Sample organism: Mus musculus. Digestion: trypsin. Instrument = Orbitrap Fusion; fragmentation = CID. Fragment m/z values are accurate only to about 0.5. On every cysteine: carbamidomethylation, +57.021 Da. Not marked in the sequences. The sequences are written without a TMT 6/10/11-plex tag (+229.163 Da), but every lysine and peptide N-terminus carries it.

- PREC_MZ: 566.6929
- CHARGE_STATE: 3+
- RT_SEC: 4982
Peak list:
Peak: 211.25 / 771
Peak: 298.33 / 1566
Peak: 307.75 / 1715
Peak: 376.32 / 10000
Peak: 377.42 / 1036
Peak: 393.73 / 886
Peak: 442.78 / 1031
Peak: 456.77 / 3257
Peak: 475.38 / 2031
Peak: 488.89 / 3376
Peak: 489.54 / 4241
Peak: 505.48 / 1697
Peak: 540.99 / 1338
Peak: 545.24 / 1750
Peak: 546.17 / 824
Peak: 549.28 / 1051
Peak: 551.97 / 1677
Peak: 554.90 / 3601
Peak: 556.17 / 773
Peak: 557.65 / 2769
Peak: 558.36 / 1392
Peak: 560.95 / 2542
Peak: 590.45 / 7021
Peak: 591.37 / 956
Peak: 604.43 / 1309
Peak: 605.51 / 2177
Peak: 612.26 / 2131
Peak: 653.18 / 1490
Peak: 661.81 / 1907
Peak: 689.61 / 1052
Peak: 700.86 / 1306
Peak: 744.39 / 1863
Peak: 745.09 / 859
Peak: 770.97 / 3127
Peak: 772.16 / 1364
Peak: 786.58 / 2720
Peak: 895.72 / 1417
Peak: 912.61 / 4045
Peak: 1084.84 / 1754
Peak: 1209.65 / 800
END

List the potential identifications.
LRDLGQPVTLK
Estimated confidence: secure
Close rivals: none in contention

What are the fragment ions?
376.32 [y1] | 489.54 [y2] | 590.45 [y3] | 689.61 [y4] | 786.58 [y5] | 393.73 [y5++] | 1084.84 [y8] | 307.75 [b3++] | 912.61 [b6] | 456.77 [b6++] | 505.48 [b7++] | 554.90 [b8++] | 1209.65 [b9] | 605.51 [b9++] | 661.81 [b10++] | 653.18 [b10-H2O++] | 560.95 [p-H2O+++] | 377.42 [y1 isotope] | 591.37 [y3 isotope]